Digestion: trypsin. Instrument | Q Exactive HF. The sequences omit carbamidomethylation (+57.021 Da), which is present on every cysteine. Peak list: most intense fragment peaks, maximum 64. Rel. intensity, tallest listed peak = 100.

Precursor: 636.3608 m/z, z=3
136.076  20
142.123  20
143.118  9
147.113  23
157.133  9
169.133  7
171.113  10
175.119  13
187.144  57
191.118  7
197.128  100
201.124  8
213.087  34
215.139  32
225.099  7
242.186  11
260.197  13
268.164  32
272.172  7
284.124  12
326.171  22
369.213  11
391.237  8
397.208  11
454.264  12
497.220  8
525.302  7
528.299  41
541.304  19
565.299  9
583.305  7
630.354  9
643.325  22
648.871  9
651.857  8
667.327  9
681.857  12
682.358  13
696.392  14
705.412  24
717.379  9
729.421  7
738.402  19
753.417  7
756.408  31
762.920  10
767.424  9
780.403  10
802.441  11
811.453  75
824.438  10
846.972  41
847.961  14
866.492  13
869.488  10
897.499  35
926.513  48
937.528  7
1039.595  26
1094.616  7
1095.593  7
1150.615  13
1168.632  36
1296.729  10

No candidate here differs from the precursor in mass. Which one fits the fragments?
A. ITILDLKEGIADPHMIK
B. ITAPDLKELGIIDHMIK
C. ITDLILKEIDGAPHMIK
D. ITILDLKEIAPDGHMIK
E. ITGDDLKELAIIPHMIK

The answer is B, ITAPDLKELGIIDHMIK. b and y ions with a match: 8 for A, 19 for B, 10 for C, 8 for D and 8 for E.

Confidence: 0.99
Marked peaks: b2-H2O (197.128), y14^2+ (811.453), a2 (187.144), y8 (926.513), y15^2+ (846.972), y4 (528.299), y10 (1168.632), y16^2+ (897.499), int PD (213.087), b2 (215.139), b3-H2O (268.164), y6 (756.408), y9 (1039.595), y12^2+ (705.412), y1 (147.113), y5 (643.325), int PDL (326.171), y6-H2O (738.402), y14^3+ (541.304), int PDLKEL (696.392), y10-H2O (1150.615), y2 (260.197), int PDLK (454.264), int APD (284.124), y14-H2O^2+ (802.441), int APDL (397.208), y2-H2O (242.186), y13^2+ (762.920), int LG (171.113), b15^2+ (824.438), y11 (1296.729), y7 (869.488), y11^2+ (648.871), int LG-CO (143.118), precursor-H2O^3+ (630.354), y3 (391.237), int IDHM (497.220), int PDLKE (583.305)